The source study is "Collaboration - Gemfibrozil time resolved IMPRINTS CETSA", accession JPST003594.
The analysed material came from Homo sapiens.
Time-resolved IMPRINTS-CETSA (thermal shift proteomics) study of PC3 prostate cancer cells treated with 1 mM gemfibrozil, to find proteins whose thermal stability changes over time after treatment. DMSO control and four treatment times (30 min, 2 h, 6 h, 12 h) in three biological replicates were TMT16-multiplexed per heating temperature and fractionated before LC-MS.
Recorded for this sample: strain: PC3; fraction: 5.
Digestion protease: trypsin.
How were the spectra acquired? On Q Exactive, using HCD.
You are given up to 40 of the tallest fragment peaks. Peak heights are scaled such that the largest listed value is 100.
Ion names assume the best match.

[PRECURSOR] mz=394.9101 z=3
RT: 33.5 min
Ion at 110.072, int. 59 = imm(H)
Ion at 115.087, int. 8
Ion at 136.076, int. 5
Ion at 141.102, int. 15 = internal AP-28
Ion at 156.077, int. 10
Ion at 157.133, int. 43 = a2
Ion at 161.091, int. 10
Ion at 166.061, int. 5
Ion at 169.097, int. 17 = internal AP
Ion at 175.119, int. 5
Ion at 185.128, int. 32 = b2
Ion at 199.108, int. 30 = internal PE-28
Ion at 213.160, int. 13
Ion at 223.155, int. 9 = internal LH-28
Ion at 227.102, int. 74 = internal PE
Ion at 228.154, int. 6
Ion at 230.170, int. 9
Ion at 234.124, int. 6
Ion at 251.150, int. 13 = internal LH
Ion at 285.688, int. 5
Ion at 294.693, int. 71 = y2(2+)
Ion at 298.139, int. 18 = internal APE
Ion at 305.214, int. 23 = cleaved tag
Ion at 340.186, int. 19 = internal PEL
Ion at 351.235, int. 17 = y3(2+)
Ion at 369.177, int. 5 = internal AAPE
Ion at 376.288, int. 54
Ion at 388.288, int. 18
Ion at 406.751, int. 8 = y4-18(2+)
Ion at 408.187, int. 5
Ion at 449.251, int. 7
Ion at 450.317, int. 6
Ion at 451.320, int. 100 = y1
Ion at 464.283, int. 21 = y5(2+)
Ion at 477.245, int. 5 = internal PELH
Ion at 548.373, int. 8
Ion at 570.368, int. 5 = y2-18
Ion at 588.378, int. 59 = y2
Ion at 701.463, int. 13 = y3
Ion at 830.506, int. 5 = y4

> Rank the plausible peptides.
IAAPELHK[+304.2071]
How sure: secure, 99%
Other candidates: -

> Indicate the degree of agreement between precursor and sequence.
Expected m/z 394.9104; deviation -0.7 ppm.

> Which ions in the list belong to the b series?
b2.

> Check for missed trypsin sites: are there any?
Zero.